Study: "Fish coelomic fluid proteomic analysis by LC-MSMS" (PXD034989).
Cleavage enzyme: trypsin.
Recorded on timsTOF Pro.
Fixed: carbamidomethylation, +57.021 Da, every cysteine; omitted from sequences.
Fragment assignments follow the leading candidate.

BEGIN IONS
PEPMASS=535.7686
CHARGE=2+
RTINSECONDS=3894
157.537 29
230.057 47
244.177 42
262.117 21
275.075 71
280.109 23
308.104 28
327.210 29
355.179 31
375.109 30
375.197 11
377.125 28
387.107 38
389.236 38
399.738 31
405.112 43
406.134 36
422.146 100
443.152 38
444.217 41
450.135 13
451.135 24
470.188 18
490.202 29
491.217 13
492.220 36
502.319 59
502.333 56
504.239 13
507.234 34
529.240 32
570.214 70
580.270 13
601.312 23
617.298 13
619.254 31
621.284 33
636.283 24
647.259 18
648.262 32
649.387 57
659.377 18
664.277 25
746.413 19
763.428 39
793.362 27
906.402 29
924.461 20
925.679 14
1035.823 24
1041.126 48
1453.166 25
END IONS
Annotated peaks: 280.11 is a2 | 308.10 is b2 | 375.20 is internal NFL | 389.24 is y3 | 422.15 is b3 | 502.32 is y4 | 504.24 is internal NFLE | 649.39 is y5 | 763.43 is y6 | 906.40 is b7-H2O
Top candidate: FCNFLELK
Reliability: 98%
Calculated mass: 1069.5267 Da